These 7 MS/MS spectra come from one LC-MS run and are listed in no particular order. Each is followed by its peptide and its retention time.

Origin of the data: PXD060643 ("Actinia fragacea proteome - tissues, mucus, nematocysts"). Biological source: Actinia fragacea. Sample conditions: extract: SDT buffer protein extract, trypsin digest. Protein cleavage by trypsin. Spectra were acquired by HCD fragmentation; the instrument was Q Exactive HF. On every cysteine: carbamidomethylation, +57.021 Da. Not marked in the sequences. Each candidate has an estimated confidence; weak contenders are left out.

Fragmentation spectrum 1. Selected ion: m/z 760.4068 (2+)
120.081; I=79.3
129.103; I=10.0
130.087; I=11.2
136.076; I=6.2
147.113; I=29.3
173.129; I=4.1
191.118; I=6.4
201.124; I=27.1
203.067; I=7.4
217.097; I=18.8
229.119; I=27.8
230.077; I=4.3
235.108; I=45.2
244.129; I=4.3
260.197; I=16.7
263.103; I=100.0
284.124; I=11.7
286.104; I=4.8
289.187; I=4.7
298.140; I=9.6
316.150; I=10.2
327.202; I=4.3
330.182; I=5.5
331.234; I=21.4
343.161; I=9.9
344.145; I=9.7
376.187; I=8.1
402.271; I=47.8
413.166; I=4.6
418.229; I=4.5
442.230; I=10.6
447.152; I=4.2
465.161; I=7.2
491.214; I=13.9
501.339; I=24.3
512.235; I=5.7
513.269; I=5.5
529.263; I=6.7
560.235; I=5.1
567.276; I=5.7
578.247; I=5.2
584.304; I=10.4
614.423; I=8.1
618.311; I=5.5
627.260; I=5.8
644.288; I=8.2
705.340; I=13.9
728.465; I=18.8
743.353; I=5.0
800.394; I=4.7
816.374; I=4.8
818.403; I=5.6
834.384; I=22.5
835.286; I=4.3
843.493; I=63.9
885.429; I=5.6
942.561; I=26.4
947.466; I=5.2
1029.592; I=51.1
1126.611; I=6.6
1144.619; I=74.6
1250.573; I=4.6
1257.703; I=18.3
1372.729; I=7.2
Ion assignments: imm. F 120.08, y1-H2O 129.10, y1-NH3 130.09, y1 147.11, int DI-CO 201.12, int DS 203.07, int DI 229.12, int DN 230.08, a2 235.11, y2 260.20, b2 263.10, int IDS-H2O 298.14, int IDS 316.15, int NLV 327.20, y3 331.23, int DNL 343.16, int DID 344.15, b3 376.19, y4 402.27, int VDNL 442.23, b4 491.21, y5 501.34, b5-H2O 560.24, b5 578.25, y6 614.42, y7 728.47, y8 843.49, y9 942.56, y10 1029.59, y11-H2O 1126.61, y11 1144.62, y12 1257.70, y13 1372.73
Potential peptides:
1) FDIDSVDNLVAAIK (99%)
Retention time: 75.3 min

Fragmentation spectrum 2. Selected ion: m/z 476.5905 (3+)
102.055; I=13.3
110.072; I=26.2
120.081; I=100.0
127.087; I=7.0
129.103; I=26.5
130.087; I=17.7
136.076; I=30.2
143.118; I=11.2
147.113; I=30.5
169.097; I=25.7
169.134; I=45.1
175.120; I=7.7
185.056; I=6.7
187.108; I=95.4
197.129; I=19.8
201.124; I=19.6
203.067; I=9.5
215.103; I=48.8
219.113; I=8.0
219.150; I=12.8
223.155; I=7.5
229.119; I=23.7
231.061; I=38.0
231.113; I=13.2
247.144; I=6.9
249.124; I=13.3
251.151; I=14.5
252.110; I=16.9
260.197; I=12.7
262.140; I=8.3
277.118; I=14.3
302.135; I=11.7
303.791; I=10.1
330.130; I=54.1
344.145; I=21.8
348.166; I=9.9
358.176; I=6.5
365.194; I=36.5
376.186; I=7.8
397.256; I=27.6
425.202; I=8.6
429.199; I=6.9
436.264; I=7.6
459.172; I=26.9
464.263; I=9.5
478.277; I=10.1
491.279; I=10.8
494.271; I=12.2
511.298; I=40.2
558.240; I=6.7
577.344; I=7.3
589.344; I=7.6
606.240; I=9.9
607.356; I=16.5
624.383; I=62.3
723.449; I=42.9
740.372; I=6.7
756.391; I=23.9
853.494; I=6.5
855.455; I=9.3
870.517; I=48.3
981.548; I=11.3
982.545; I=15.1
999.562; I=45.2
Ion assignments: imm. E 102.06, imm. H 110.07, imm. F 120.08, y1-H2O 129.10, y1-NH3 130.09, y1 147.11, a2 187.11, int VE-CO 201.12, int DD-CO 203.07, b2 215.10, int FV-CO 219.15, int HL-CO 223.16, int VE 229.12, int DD 231.06, int FV 247.14, int EF-CO 249.12, int HL 251.15, int NH 252.11, y2 260.20, int EF 277.12, a3 302.14, b3 330.13, int DVE 344.15, int VEF-H2O 358.18, int INH 365.19, int VEF 376.19, y3 397.26, b4 429.20, int DDVE 459.17, int VINH 464.26, int INHL 478.28, y8-H2O++ 491.28, y4-NH3 494.27, y4 511.30, b5 558.24, y5-NH3 607.36, y5 624.38, y6 723.45, y7-NH3 853.49, y7 870.52, y8-H2O 981.55, y8-NH3 982.55, y8 999.56
Potential peptides:
1) VDDVEFVINHLK (99%)
Retention time: 60.4 min

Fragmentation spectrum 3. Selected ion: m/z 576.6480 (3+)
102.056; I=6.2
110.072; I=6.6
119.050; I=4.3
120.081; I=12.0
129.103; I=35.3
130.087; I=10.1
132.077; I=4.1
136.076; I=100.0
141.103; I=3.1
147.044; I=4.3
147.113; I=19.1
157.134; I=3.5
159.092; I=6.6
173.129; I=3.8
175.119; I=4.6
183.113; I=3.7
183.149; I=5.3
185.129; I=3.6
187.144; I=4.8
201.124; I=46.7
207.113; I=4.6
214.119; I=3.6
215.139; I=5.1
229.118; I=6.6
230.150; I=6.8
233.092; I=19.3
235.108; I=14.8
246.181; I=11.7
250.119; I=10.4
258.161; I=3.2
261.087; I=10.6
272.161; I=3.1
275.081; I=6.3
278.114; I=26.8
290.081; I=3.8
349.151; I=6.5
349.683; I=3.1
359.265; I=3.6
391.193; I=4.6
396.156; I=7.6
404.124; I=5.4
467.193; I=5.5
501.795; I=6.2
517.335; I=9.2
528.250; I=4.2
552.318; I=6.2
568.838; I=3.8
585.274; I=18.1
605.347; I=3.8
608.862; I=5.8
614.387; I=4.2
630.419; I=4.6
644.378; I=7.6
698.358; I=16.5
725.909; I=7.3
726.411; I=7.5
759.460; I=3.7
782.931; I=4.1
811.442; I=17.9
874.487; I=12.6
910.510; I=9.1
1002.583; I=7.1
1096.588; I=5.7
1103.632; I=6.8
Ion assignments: imm. E 102.06, y1-H2O 129.10, y1-NH3 130.09, imm. Y 136.08, y1 147.11, int AL-CO 157.13, int IS-CO 173.13, int IS-H2O 183.11, int AL 185.13, int LT-CO 187.14, int IS 201.12, int YA-CO 207.11, int LT 215.14, int TK 230.15, int YA 235.11, y2 246.18, a2 250.12, b2-NH3 261.09, int ISA 272.16, b2 278.11, int NYA 349.15, y3 359.27, y9++ 501.80, y5 517.34, y10++ 552.32, y11++ 608.86, y6 630.42, y12++ 644.38, y13++ 725.91, y13++ 13C 726.41, y7 759.46, y14++ 782.93, y8 874.49, y9 1002.58, y10 1103.63
Potential peptides:
1) YNYALTKDEISALVK (99%)
Retention time: 54.8 min

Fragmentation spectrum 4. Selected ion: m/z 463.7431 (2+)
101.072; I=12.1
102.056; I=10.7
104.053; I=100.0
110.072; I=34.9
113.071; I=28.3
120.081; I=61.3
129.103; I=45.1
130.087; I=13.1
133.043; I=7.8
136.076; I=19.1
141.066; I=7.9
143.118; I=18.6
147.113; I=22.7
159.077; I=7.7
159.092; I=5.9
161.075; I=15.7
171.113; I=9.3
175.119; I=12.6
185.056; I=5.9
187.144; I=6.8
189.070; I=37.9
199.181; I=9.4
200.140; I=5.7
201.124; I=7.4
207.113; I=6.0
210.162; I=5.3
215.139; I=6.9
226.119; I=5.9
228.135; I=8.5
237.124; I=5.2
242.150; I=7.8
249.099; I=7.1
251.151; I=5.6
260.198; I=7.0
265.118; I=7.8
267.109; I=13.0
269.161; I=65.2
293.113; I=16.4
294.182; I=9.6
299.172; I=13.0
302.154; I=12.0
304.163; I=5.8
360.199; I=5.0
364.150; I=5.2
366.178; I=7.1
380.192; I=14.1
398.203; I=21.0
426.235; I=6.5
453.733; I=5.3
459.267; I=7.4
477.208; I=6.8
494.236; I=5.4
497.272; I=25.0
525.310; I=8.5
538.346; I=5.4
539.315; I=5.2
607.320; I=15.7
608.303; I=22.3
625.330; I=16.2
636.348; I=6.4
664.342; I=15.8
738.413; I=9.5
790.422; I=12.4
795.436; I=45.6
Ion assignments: imm. Q 101.07, imm. E 102.06, imm. M 104.05, imm. H 110.07, int GL-CO 143.12, a2 161.08, int GL 171.11, b2 189.07, int QV-CO 200.14, int QV 228.14, int LQ 242.15, int EH-H2O 249.10, y2-H2O 251.15, int EH 267.11, y2 269.16, int GLQ 299.17, b3 302.15, y5-H2O++ 304.16, int VEH 366.18, y3-H2O 380.19, y3 398.20, int QVEH 494.24, y4 497.27, y5-H2O 607.32, y5-NH3 608.30, y5 625.33, y6 738.41, y7 795.44
Potential peptides:
1) MGLQVEHI (99%)
Retention time: 38.8 min

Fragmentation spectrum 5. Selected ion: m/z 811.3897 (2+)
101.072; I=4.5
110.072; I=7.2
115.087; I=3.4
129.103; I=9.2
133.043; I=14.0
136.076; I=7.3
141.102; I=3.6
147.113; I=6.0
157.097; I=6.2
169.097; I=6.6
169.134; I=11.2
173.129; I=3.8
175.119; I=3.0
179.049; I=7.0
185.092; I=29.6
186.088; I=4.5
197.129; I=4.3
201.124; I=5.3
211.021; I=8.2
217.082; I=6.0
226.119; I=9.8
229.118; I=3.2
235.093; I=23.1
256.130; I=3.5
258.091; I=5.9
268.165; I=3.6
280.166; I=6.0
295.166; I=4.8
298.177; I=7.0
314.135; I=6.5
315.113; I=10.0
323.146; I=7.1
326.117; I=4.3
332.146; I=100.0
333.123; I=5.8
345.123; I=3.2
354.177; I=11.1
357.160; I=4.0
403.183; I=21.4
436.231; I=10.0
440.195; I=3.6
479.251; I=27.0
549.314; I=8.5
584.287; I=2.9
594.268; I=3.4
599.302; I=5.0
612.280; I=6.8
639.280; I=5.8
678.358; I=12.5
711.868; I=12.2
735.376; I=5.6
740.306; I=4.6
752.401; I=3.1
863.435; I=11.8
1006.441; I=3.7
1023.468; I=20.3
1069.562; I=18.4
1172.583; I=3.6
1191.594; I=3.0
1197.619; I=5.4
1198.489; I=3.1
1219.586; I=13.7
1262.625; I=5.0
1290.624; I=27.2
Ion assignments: imm. Q 101.07, imm. H 110.07, imm. C(cam) 133.04, int AP-CO 141.10, int PS-CO 157.10, int AP 169.10, int PV-CO 169.13, int PS 185.09, b2 186.09, int PV 197.13, y2-H2O 217.08, y2 235.09, int APS 256.13, int CP 258.09, int PVA 268.17, y3-H2O 314.14, b3 323.15, y3 332.15, int CPV 357.16, y4 403.18, b4 436.23, b5 549.31, y6 599.30, b6 678.36, b7 735.38, b8 863.44, b9-NH3 1006.44, b9 1023.47, a11 1191.59, b11 1219.59, a12 1262.63, b12 1290.62
Potential peptides:
1) GQHLLEGQCPVAPSE (99%)
Retention time: 34.3 min

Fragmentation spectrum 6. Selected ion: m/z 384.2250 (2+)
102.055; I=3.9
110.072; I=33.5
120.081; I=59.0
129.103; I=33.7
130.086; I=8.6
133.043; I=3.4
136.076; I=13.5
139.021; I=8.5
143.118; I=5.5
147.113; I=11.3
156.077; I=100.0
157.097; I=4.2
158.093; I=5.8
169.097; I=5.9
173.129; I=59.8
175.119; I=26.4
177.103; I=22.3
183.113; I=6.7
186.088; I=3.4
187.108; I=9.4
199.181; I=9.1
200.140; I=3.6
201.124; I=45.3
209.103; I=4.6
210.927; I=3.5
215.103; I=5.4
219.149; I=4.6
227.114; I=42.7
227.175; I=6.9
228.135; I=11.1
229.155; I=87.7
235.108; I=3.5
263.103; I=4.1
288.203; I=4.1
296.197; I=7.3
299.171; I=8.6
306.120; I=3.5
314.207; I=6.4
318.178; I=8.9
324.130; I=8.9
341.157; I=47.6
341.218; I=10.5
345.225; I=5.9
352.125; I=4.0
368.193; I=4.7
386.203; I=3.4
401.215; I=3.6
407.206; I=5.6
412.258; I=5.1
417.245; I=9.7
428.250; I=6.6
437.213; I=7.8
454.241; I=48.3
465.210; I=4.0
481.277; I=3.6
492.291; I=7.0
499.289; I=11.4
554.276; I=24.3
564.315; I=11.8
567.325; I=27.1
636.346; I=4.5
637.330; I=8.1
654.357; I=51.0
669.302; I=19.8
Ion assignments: imm. H 110.07, y1 156.08, int NA-CO 158.09, a2 173.13, b2-H2O 183.11, int NA 186.09, int II-CO 199.18, int IN-CO 200.14, b2 201.12, y2-H2O 209.10, y2 227.11, int II 227.18, int IN 228.14, b3-H2O 296.20, int INA 299.17, b3 314.21, y3-NH3 324.13, y3 341.16, int IIN 341.22, int IINA 412.26, int SIIN 428.25, y4-NH3 437.21, y4 454.24, y5 567.33, y6-H2O 636.35, y6-NH3 637.33, y6 654.36
Potential peptides:
1) ISIINAH (99%)
Retention time: 27.5 min

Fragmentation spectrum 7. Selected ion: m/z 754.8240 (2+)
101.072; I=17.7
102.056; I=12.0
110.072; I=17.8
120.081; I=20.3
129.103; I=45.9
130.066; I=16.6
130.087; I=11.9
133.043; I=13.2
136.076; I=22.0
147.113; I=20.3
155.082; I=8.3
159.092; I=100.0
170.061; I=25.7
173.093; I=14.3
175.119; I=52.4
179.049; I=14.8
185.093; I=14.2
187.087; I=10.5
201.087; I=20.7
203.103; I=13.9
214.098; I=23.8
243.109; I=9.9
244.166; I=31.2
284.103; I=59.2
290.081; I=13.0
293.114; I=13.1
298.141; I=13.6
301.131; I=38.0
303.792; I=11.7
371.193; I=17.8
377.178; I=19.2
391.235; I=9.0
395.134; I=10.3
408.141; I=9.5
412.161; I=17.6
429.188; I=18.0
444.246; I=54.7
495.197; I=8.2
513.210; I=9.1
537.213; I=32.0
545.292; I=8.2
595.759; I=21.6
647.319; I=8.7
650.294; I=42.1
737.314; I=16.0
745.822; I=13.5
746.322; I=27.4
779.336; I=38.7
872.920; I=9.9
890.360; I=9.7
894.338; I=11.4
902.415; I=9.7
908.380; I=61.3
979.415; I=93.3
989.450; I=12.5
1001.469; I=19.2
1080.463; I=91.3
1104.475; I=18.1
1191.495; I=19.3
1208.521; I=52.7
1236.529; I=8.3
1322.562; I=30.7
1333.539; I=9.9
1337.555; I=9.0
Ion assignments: imm. Q 101.07, imm. E 102.06, imm. C(cam) 133.04, int TA-H2O 155.08, imm. W 159.09, int TA 173.09, y1 175.12, int AE 201.09, int NQ 243.11, b2-NH3 284.10, b2 301.13, y3 377.18, b3-NH3 412.16, b3 429.19, b4-NH3 513.21, y4 537.21, y10-H2O++ 595.76, y5 650.29, p-H2O++ 745.82, y6 779.34, y7-H2O 890.36, y7 908.38, y8 979.42, y9 1080.46, y10-NH3 1191.50, y10 1208.52, y11 1322.56
Potential peptides:
1) WNQTAEELCSDR (99%)
Retention time: 30.4 min